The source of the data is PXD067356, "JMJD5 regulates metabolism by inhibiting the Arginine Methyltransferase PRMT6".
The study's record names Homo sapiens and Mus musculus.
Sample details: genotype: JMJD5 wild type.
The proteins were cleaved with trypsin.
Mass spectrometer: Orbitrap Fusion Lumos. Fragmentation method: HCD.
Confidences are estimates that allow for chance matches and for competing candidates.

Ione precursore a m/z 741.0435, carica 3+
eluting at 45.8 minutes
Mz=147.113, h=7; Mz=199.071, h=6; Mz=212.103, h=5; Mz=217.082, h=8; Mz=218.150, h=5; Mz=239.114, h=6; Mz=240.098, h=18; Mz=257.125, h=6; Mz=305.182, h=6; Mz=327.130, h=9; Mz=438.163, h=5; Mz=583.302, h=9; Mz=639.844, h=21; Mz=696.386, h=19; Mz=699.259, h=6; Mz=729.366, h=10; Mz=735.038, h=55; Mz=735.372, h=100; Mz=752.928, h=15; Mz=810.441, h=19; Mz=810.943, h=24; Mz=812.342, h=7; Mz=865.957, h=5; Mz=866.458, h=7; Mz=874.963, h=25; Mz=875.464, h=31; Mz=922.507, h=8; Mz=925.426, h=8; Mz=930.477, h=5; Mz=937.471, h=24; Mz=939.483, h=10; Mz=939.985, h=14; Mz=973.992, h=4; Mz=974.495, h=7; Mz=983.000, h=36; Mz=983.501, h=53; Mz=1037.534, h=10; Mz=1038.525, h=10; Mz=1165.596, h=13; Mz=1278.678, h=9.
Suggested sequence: QQSEEDLLLQDFSRNLSAK
Reliability: very strong
Close rivals: none
Formula: C94H153N27O35; Calculated monoisotopic mass: 2220.1022 Da; Error: +2.9 ppm; Share of listed intensity explained: 92%; Bond coverage: 13 of 18; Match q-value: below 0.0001; Observed mass: 2220.109 Da; Order not fixed by the main ion series: F12-L16
Ions assigned: 735.372 precursor-NH3^3; 735.038 precursor-H2O^3; 983.501 y17^2 iso1; 983.000 y17^2; 875.464 y15^2 iso1; 874.963 y15^2; 810.943 y14^2 iso1; 639.844 y11^2; 810.441 y14^2; 696.386 y12^2; 240.098 b2-NH3; 752.928 y13^2; 939.985 y16^2 iso1; 1165.596 y10; 1037.534 y9; 939.483 y16^2; 583.302 y10^2; 327.130 b3-NH3; 1278.678 y11; 925.426 b8-H2O; 922.507 y8; 217.082 int SE; 147.113 y1; 866.458 y15-H2O^2 iso1; 812.342 b7-H2O; 974.495 y17-NH3^2; 257.125 b2; 239.114 b2-H2O; 305.182 y3; 699.259 b6-H2O; 199.071 int SE-H2O; 218.150 y2; 930.477 y16-H2O^2; 865.957 y15-H2O^2; 973.992 y17-H2O^2